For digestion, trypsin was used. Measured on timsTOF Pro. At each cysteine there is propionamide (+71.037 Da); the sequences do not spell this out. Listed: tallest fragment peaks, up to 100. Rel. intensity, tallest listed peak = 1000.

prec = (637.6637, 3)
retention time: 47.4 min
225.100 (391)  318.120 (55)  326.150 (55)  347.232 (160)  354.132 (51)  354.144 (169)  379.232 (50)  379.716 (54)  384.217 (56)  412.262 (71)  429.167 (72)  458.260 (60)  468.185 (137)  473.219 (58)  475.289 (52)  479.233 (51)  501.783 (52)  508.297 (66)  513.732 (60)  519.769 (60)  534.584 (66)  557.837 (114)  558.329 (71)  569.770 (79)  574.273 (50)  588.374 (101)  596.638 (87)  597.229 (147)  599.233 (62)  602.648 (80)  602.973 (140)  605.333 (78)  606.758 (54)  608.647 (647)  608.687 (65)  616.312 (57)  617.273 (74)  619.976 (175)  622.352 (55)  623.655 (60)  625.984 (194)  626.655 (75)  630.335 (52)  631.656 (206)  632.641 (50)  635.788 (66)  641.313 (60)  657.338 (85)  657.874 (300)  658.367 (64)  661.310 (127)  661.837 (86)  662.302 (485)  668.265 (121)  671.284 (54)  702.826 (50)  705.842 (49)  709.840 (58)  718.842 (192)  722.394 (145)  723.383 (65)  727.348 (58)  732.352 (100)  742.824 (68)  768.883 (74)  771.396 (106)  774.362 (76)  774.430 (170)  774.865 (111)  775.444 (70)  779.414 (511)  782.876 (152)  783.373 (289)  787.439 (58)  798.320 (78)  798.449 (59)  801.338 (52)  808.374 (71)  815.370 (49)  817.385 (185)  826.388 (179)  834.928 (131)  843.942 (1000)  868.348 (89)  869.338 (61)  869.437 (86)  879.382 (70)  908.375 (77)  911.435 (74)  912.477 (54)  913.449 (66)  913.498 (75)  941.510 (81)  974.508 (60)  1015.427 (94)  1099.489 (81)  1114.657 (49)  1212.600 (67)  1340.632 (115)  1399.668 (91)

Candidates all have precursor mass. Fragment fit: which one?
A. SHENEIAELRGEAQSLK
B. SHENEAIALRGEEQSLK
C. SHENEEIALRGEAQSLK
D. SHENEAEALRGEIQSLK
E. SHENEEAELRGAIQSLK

Choice D (SHENEAEALRGEIQSLK). How many b and y ions does each candidate match? 14 for A, 16 for B, 14 for C, 22 for D and 18 for E.

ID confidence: secure
Peak annotations: b2 = 225.10, a3 = 326.15, y3 = 347.23, b3 = 354.14, y4-NH3 = 458.26, b4 = 468.19, y4 = 475.29, y10++ = 557.84, y5 = 588.37, b5 = 597.23, y16+++ = 608.65, y11++ = 622.35, parent-H2O+++ = 631.66, y12++ = 657.87, b12++ = 662.30, b6 = 668.27, b13-H2O++ = 709.84, b13++ = 718.84, y13++ = 722.39, b14-NH3++ = 774.36, y7 = 774.43, b14-NH3++ 13C = 774.87, y14++ = 779.41, b14++ = 782.88, b15-H2O++ = 817.39, b15++ = 826.39, y15-H2O++ = 834.93, y15++ = 843.94, b8 = 868.35, y16++ = 912.48, y8-NH3 = 913.50, y10 = 1114.66